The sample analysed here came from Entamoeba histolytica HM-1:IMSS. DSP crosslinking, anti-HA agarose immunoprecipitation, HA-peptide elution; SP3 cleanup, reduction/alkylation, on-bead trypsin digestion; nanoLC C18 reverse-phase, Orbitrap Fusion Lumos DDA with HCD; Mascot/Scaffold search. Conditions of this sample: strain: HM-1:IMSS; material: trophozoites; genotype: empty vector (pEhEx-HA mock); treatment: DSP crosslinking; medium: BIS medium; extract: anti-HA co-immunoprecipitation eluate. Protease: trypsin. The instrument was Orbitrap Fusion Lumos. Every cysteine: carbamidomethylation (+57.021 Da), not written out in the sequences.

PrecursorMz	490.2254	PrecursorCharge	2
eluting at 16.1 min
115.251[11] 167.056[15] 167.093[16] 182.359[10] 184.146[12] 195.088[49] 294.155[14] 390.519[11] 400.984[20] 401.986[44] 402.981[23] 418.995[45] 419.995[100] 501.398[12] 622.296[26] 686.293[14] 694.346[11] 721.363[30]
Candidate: GHVSM(ox)GYGR 90%
PTMs: oxidation on M5; Chemical formula: C40H62N14O13S; Monoisotopic mass: 978.4341 Da; Bonds covered: 2 of 8; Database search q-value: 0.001
Peak labels: 195.088 b2, 721.363 y7-CH4SO, 622.296 y6-CH4SO, 167.093 a2, 294.155 b3, 686.293 y6